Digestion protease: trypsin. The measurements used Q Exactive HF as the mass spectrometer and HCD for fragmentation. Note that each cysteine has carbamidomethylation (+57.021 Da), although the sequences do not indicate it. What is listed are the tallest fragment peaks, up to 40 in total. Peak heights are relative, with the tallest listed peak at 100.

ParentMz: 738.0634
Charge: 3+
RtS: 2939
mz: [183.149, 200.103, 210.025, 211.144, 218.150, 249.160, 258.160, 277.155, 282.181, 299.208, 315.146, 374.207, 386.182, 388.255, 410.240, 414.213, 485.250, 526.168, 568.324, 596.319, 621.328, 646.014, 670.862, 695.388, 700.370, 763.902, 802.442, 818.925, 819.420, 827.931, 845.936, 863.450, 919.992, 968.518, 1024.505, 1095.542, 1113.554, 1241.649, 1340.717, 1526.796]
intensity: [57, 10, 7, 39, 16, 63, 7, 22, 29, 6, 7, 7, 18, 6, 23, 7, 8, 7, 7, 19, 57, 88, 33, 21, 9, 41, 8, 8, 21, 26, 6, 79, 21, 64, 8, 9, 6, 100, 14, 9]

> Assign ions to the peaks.
int PL-CO = 183.15 | int AQ = 200.10 | int PL = 211.14 | y2 = 218.15 | a2 = 249.16 | b2 = 277.16 | int PLA = 282.18 | int QW = 315.15 | b3 = 374.21 | int AQW = 386.18 | y4 = 388.26 | int PLAQ = 410.24 | int QWV = 414.21 | int AQWV = 485.25 | int PLAQW = 596.32 | y11++ = 621.33 | y17+++ = 646.01 | y12++ = 670.86 | int PLAQWV = 695.39 | y18+++ = 700.37 | y13++ = 763.90 | y7 = 802.44 | y14-H2O++ = 818.93 | y14-NH3++ = 819.42 | y14++ = 827.93 | y15++ = 863.45 | y16++ = 919.99 | y17++ = 968.52 | y11 = 1241.65 | y12 = 1340.72 | y13 = 1526.80

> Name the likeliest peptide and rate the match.
- IYPLAQWVPVQDREEGIAK, confident, 99%